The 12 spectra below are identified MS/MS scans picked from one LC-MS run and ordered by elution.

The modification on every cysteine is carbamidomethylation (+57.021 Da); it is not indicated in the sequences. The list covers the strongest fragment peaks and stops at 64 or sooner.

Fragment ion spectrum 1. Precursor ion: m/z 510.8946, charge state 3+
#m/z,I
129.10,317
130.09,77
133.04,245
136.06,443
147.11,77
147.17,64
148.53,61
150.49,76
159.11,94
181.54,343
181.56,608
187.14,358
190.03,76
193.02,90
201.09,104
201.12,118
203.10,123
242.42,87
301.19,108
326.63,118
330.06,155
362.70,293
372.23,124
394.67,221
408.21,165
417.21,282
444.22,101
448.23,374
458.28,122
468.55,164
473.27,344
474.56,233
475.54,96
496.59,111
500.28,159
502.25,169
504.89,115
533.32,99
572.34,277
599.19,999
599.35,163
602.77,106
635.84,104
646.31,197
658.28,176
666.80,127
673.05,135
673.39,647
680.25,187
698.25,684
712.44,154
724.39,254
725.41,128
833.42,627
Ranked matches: {"HCEDGVCTVTAGPK": 0.99}
Chemical formula: C61H99N19O23S2; Calculated mass: 1529.6603 Da; Precursor neutral mass: 1529.662 Da; Order taken from the database: H1-G5, G12-P13
Assigned peaks: b5 at 599.19; b6 at 698.25; y7 at 673.39; y8 at 833.42; y5 at 473.27; y1-H2O at 129.10; y8²⁺ at 417.21; y6 at 572.34; immonium C(cam) at 133.04; b6-H2O at 680.25; y8-H2O²⁺ at 408.21; y4 at 372.23; parent-H2O³⁺ at 504.89; y3 at 301.19; y1 at 147.11; y1-NH3 at 130.09

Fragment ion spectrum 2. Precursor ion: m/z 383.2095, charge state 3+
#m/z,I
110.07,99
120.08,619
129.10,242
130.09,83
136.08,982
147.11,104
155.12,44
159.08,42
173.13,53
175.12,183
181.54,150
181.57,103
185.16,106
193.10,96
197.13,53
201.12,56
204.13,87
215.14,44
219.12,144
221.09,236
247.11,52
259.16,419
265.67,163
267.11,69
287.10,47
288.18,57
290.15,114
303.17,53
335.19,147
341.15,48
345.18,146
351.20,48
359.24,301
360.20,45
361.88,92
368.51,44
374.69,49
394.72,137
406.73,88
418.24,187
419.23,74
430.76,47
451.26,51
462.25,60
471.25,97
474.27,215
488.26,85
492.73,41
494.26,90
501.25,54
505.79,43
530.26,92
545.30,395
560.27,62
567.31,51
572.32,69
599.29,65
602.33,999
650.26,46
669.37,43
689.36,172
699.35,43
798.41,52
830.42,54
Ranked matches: {"M[+15.9949]VLVGDVKDR": 0.99}
Chemical formula: C48H86N14O16S; Calculated mass: 1146.6067 Da; Precursor neutral mass: 1146.607 Da; Order taken from the database: M1-V2, G5-D6
Assigned peaks: y4²⁺ at 259.16; y3 at 418.24; y1 at 175.12; y6 at 689.36; y6²⁺ at 345.18; a2 at 219.12; y7²⁺ at 394.72; y2 at 290.15; parent-CH4SO³⁺ at 361.88; b2 at 247.11; y8²⁺ at 451.26; b6-CH4SO at 567.31; b3 at 360.20

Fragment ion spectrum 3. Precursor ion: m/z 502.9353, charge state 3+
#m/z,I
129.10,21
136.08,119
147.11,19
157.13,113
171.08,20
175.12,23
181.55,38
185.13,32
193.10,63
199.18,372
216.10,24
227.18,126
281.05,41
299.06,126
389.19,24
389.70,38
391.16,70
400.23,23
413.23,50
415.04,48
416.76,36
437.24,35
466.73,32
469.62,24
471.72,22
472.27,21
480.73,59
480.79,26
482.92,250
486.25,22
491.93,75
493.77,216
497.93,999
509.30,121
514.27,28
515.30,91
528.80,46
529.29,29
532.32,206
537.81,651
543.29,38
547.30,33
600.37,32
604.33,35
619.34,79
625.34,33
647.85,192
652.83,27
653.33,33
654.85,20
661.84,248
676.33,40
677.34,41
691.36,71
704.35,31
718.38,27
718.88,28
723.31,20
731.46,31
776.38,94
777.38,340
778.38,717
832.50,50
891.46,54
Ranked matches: {"ALDNDQHLPDKLK": 0.90}
Chemical formula: C65H107N19O22; Calculated mass: 1505.7838 Da; Precursor neutral mass: 1505.784 Da; Order taken from the database: N4-L8, P9-L12
Assigned peaks: y11²⁺ at 661.84; a2 at 157.13; y7-H2O at 832.50; y7-H2O²⁺ at 416.76; y10²⁺ at 604.33; y11-NH3²⁺ at 653.33; y5 at 600.37; b2 at 185.13; y12²⁺ isotope at 718.88; y12²⁺ at 718.38; y11-H2O²⁺ at 652.83; y8-H2O²⁺ at 480.79; y1-H2O at 129.10; y1 at 147.11

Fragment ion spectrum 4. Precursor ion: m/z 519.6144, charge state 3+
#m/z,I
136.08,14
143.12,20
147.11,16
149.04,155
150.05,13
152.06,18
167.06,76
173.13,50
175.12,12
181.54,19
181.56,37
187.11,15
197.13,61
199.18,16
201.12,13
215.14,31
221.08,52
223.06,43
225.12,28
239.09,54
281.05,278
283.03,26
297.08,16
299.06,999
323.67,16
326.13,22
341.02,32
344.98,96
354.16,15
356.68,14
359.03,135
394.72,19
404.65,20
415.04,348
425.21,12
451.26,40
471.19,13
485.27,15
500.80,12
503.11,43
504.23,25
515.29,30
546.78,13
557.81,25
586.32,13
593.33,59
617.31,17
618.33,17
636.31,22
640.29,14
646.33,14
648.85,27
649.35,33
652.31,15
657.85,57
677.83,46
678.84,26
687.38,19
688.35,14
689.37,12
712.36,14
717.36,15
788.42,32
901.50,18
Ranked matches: {"ELEANVLTTAPDRK": 0.90}
Chemical formula: C66H113N19O24; Calculated mass: 1555.8206 Da; Precursor neutral mass: 1555.821 Da; Order taken from the database: E1-L2, P11-R13
Assigned peaks: y11²⁺ at 593.33; y12²⁺ at 657.85; y8²⁺ at 451.26; y12-H2O²⁺ isotope at 649.35; y7 at 788.42; a2 at 215.14; y4 at 515.29; b2-H2O at 225.12; y12-H2O²⁺ at 648.85; y10²⁺ at 557.81; y6 at 687.38; y7²⁺ at 394.72; y8 at 901.50; y1 at 147.11; b3-H2O at 354.16; y5 at 586.32; y9²⁺ at 500.80

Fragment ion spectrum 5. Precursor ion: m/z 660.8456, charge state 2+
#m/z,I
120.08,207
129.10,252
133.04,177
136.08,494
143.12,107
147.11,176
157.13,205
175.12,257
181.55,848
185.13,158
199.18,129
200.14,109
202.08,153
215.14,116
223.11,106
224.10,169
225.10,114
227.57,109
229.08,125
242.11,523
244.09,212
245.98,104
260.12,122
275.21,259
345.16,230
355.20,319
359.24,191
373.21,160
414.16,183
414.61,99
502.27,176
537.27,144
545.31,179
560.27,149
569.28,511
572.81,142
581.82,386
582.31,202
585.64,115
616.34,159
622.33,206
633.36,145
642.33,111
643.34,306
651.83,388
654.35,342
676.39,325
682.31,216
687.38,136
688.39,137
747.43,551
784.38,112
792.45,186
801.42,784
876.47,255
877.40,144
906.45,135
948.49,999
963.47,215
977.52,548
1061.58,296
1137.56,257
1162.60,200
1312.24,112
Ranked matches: {"GTTLFFYTDKK": 0.99}
Chemical formula: C63H93N13O18; Calculated mass: 1319.6762 Da; Precursor neutral mass: 1319.677 Da; Order taken from the database: G1-T2, Y7-D9
Assigned peaks: y7 at 948.49; y6 at 801.42; b3-H2O at 242.11; immonium Y at 136.08; parent-H2O²⁺ at 651.83; y9²⁺ at 581.82; y5 at 654.35; b4-H2O at 355.20; y8 at 1061.58; y2 at 275.21; y1-H2O at 129.10; immonium F at 120.08; y9 at 1162.60; b5-H2O at 502.27; y1 at 147.11; b4 at 373.21; y9-H2O²⁺ at 572.81; b3 at 260.12; y6-NH3 at 784.38
Probably co-isolated: AICTEAGLM[+15.9949]ALR, charge 2, m/z 661.33; its peaks: y1 at 175.12; b2 at 185.13; b3 at 345.16; y3 at 359.24; y7 at 747.43; y8 at 876.47; y9 at 977.52

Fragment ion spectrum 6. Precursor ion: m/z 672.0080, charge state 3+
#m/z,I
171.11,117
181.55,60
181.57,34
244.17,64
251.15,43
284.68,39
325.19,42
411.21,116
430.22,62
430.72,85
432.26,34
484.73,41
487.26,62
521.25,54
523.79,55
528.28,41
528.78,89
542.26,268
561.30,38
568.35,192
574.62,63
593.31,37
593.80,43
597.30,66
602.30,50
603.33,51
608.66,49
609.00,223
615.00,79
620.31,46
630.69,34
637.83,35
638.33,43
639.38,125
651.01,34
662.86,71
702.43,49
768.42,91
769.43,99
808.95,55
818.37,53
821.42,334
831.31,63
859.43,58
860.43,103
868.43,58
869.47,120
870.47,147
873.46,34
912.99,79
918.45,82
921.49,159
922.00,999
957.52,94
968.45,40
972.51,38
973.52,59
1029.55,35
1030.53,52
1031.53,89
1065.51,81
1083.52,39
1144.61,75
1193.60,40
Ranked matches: {"LHIGPLASEQM[+15.9949]PYEVASR": 0.90}
Chemical formula: C88H140N24O28S; Calculated mass: 2012.9990 Da; Precursor neutral mass: 2013.002 Da; Order taken from the database: L1-H2, I3-A7, S8-Q10, P12-Y13, V15-R18
Assigned peaks: y7 at 821.42; y7²⁺ at 411.21; b11²⁺ at 597.30; b16-NH3²⁺ at 868.43; b10²⁺ at 523.79; b7 at 702.43; b2 at 251.15; y8²⁺ at 484.73; y8 at 968.45; b11 at 1193.60; y5 at 561.30; b10-NH3 at 1029.55; y4 at 432.26

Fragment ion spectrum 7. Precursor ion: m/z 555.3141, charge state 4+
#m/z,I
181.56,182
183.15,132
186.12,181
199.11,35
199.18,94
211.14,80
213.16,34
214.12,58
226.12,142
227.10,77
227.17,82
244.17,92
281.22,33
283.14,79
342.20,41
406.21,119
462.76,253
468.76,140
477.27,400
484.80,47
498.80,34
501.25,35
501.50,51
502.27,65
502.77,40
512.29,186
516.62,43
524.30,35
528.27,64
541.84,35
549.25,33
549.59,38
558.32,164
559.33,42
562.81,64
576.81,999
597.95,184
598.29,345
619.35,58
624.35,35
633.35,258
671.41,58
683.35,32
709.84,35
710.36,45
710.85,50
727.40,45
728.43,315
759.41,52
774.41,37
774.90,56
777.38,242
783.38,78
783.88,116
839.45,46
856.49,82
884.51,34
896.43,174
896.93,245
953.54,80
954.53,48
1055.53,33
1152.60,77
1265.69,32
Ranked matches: {"RSPGHLYLVEIPQGLSVQPK": 0.99}
Chemical formula: C101H164N28O28; Calculated mass: 2217.2270 Da; Precursor neutral mass: 2217.227 Da; Order taken from the database: R1-Y7, S16-Q18, P19-K20
Assigned peaks: b10²⁺ at 576.81; y9²⁺ at 477.27; y7 at 728.43; b11²⁺ at 633.35; b8²⁺ at 462.76; b9²⁺ at 512.29; y5 at 558.32; PQ internal at 226.12; y9-NH3²⁺ at 468.76; IP-CO internal at 183.15; b7²⁺ at 406.21; y2 at 244.17; y8 at 856.49; y9 at 953.54; IP internal at 211.14; PQG internal at 283.14; b10 at 1152.60; y6 at 671.41; b14³⁺ at 516.62; LVE internal at 342.20; b11-H2O²⁺ at 624.35; LV internal at 213.16

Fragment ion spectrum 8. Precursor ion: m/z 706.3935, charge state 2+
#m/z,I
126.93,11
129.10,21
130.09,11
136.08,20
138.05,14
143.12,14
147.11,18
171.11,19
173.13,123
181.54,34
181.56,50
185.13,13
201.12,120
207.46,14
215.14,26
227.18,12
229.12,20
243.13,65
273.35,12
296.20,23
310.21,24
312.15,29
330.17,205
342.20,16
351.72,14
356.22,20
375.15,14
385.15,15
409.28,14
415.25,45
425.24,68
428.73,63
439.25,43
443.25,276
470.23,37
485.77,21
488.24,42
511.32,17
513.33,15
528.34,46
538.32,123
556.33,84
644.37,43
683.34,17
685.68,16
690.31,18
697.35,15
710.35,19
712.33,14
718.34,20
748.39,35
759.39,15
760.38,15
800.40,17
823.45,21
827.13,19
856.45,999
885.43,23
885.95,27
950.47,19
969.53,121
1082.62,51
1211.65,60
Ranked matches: {"TVELLPDGAANLAK": 0.99}
Chemical formula: C62H106N16O21; Calculated mass: 1410.7718 Da; Precursor neutral mass: 1410.772 Da; Order taken from the database: T1-V2, G8-A13
Assigned peaks: y9 at 856.45; b4 at 443.25; b3 at 330.17; b5-H2O at 538.32; a2 at 173.13; y10 at 969.53; b2 at 201.12; b5 at 556.33; b4-H2O at 425.24; EL internal at 243.13; y9²⁺ at 428.73; y12 at 1211.65; y11 at 1082.62; a5 at 528.34; a4 at 415.25; y7 at 644.37; LLPD internal at 439.25; b3-H2O at 312.15; EL-CO internal at 215.14; y1-H2O at 129.10; VE internal at 229.12; ELL internal at 356.22; y1 at 147.11; VEL internal at 342.20; y8 at 759.39; LA internal at 185.13; LL internal at 227.18; y1-NH3 at 130.09

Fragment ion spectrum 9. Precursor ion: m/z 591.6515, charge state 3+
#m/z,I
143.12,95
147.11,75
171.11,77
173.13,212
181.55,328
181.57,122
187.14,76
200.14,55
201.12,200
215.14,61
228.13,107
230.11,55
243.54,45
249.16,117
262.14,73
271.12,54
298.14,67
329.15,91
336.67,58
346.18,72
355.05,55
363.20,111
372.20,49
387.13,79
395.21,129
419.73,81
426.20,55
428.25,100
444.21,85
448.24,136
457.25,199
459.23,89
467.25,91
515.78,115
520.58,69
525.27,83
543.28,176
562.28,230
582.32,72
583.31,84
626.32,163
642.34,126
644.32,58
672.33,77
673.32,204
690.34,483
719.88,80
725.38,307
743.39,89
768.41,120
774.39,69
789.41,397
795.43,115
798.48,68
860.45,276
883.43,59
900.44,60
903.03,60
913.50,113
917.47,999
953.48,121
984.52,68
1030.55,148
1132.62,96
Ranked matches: {"VTGAVDVTLGAVQNSVDK": 0.99}
Chemical formula: C75H129N21O28; Calculated mass: 1771.9316 Da; Precursor neutral mass: 1771.933 Da; Order taken from the database: V1-T2, G3-V5, S15-V16
Assigned peaks: y9 at 917.47; y6 at 690.34; y7 at 789.41; b8-H2O at 725.38; y8 at 860.45; y5 at 562.28; a2 at 173.13; y6-NH3 at 673.32; b2 at 201.12; b6 at 543.28; y10 at 1030.55; y4 at 448.24; y7²⁺ at 395.21; b7 at 642.34; y10²⁺ at 515.78; b10 at 913.50; VQ internal at 228.13; b5 at 428.25; AV-CO internal at 143.12; y9²⁺ at 459.23; b8 at 743.39; b6-H2O at 525.27; y6-H2O at 672.33; AV internal at 171.11; TL-CO internal at 187.14; y1 at 147.11; y2 at 262.14; TL internal at 215.14; y9-NH3 at 900.44; y6-H2O²⁺ at 336.67; VQ-CO internal at 200.14; TGA internal at 230.11

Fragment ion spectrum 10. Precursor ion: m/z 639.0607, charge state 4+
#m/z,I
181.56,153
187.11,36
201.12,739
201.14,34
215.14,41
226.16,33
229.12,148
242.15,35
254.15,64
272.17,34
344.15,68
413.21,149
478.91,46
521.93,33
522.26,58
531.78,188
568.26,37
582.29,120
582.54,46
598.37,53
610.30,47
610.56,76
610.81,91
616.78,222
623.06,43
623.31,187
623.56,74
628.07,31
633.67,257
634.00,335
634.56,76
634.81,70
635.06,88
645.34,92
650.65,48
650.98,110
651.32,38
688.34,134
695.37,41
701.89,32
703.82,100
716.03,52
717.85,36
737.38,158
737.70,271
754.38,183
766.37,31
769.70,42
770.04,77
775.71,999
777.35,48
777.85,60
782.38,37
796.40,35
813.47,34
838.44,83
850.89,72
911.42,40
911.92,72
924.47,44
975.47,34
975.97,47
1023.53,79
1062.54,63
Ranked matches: {"DIDFLKEEEHDRFLEEIM[+15.9949]TK": 0.90}
Chemical formula: C112H173N27O39S; Calculated mass: 2552.2105 Da; Precursor neutral mass: 2552.214 Da; Order taken from the database: H10-L14, E15-K20
Assigned peaks: y18³⁺ at 775.71; a2 at 201.12; y17³⁺ at 737.38; b2 at 229.12; y16³⁺ at 688.34; y15³⁺ isotope at 650.98; y19⁴⁺ 2nd isotope at 610.81; parent-NH3⁴⁺ isotope at 635.06; y19⁴⁺ isotope at 610.56; parent-H2O⁴⁺ at 634.56; y14²⁺ isotope at 911.92; parent-NH3⁴⁺ at 634.81; b3 at 344.15; y12³⁺ isotope at 522.26; y15³⁺ at 650.65; y15²⁺ isotope at 975.97; y19⁴⁺ at 610.30; y11³⁺ at 478.91; parent-CH4SO⁴⁺ at 623.06; y14²⁺ at 911.42; y12²⁺ at 782.38; y11²⁺ at 717.85; y15²⁺ at 975.47; y12³⁺ at 521.93; y6 at 766.37

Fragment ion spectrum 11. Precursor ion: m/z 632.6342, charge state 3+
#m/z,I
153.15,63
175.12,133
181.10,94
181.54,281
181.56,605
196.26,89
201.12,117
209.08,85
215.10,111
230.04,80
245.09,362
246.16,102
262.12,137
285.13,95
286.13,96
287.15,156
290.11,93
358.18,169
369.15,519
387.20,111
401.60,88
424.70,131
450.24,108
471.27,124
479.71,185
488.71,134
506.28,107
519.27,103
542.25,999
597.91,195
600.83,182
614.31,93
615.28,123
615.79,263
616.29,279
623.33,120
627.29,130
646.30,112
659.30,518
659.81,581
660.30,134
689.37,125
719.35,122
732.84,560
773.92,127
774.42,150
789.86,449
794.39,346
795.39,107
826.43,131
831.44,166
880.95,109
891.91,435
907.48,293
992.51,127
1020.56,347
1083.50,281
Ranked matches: {"LGFNFSFPCHQTGLDR": 0.99}
Chemical formula: C85H122N24O24S; Calculated mass: 1894.8785 Da; Precursor neutral mass: 1894.881 Da; Order taken from the database: G2-F3, P8-D15
Assigned peaks: y9²⁺ at 542.25; y11²⁺ isotope at 659.81; y12²⁺ at 732.84; y11²⁺ at 659.30; y13²⁺ at 789.86; y15²⁺ at 891.91; y9 at 1083.50; y10²⁺ isotope at 616.29; y10²⁺ at 615.79; y1 at 175.12; b7-H2O at 795.39

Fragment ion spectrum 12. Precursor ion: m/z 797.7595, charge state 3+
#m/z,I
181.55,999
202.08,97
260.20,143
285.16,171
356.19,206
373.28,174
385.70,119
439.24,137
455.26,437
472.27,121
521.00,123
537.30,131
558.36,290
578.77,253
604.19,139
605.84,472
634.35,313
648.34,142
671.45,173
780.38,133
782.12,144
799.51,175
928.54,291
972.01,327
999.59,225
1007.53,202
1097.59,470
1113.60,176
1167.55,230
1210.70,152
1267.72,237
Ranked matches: {"VANAVVQNAEQGPNAEQLGQLLK": 0.99}
Chemical formula: C102H171N31O35; Calculated mass: 2390.2554 Da; Precursor neutral mass: 2390.257 Da; Order taken from the database: V1-N3, V6-Q11, P13-N14, G19-Q20, L22-K23
Assigned peaks: y11²⁺ at 605.84; b5 at 455.26; y12²⁺ at 634.35; y8 at 928.54; y5 at 558.36; y12 at 1267.72; y9 at 999.59; b4 at 356.19; y7 at 799.51; y3 at 373.28; y6 at 671.45; b3 at 285.16; y11 at 1210.70; y2 at 260.20; b6-NH3 at 537.30

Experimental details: organism=Mus musculus. Immortalized mouse bone-marrow-derived macrophages were stimulated with hexa-acylated Kdo2-lipid A or tetra-acylated lipid IVa extracellularly, by transfection, or by Pam3CSK4 priming followed by transfection (non-canonical inflammasome stimulation), and profiled by label-free proteomics. These runs are a pilot comparing acyloxyacyl hydrolase (AOAH) knockout and wild-type macrophages under double stimulation with Kdo2-lipid A. The sample: strain: immortalized bone-marrow-derived macrophages (iBMDM); material: cells; genotype: wild type; treatment: Pam3CSK4 priming then transfected Kdo2-lipid A (double stimulation); time: 6 h priming then 24 h transfection. The peptides result from digestion with trypsin. The spectra come from LTQ Orbitrap Elite, and fragmentation was by HCD.